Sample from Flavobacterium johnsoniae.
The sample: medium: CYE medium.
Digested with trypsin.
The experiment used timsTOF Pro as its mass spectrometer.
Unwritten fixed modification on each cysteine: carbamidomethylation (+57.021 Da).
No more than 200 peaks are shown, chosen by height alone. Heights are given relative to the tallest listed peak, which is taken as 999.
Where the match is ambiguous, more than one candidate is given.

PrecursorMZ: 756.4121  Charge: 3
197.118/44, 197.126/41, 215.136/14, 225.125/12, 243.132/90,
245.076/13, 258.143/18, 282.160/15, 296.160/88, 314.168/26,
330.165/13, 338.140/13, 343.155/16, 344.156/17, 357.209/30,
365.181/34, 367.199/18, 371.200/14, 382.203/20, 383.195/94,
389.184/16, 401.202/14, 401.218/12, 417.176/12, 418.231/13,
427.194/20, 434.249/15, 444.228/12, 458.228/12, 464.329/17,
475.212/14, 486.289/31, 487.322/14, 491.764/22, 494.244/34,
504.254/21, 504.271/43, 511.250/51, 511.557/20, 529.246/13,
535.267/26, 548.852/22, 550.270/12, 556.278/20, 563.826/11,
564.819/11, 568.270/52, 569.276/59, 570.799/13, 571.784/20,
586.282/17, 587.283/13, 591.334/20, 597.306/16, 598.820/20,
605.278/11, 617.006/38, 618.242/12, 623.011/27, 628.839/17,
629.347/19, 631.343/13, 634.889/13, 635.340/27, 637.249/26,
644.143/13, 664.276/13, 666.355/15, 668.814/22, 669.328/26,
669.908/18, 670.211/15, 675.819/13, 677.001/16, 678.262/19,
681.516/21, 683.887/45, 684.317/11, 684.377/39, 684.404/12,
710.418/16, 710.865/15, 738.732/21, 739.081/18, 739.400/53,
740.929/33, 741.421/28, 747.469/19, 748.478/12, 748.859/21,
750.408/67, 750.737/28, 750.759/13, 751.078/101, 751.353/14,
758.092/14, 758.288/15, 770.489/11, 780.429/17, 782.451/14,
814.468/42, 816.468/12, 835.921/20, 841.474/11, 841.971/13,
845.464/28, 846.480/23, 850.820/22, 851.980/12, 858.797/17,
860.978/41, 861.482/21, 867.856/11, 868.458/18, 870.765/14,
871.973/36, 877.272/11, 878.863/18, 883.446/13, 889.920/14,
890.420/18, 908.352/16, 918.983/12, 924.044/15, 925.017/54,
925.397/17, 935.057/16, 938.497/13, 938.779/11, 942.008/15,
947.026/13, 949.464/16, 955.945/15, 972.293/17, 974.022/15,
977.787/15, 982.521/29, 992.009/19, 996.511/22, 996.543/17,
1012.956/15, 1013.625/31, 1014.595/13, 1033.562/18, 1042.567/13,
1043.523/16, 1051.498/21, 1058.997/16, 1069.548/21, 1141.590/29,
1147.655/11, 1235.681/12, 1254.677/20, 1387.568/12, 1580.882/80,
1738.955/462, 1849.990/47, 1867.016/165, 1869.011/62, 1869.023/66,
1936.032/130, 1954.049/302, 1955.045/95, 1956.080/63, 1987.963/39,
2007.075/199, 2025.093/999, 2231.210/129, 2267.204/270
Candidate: EIASQGTTILLASHLLDEVEK (confidence 99%)
Chemical formula: C99H167N25O35
Explained intensity: 59%
Backbone bonds with an ion: 13 of 20
Source protein: ABC-2 type transport system ATP-binding protein (SAMN05444388_102508, A0A1M5JFL4)
Protein positions: 174-194
Protein's organism: Flavobacterium johnsoniae
Interpreted peaks: y19 = 2025.093, y16 = 1738.955, y18 = 1954.049, p = 2267.204, y19-H2O = 2007.075, y17 = 1867.016, y18-H2O = 1936.032, y18 13C = 1955.045, b4-H2O = 383.195, b2 = 243.132, b3-H2O = 296.160, y14 = 1580.882, p-H2O^3+ = 750.408, y17-H2O^2+ = 925.017, b6-H2O = 568.270, b5-H2O = 511.250, y17-NH3 = 1849.990, y12^2+ = 683.887, y4 = 504.271, y16-H2O^2+ = 860.978, y3-H2O = 357.209, y8 = 982.521, p-H2O^3+ 13C = 750.737, y7 = 845.464, b7-H2O = 669.328, b3 = 314.168, y8^2+ = 491.764, y16-H2O^2+ 13C = 861.482, y9 = 1069.548, y2-H2O = 258.143, int(ASQG) = 344.156, b6 = 586.282, b19^2+ = 996.543, a2 = 215.136, b4 = 401.202, y10^2+ = 570.799, y15^2+ 13C = 841.971, b6 13C = 587.283, b18-NH3^2+ = 938.497, int(DE) = 245.076, b9-H2O = 883.446, b2-H2O = 225.125, b16-NH3^2+ = 816.468, y11-H2O = 1235.681, y15^2+ = 841.474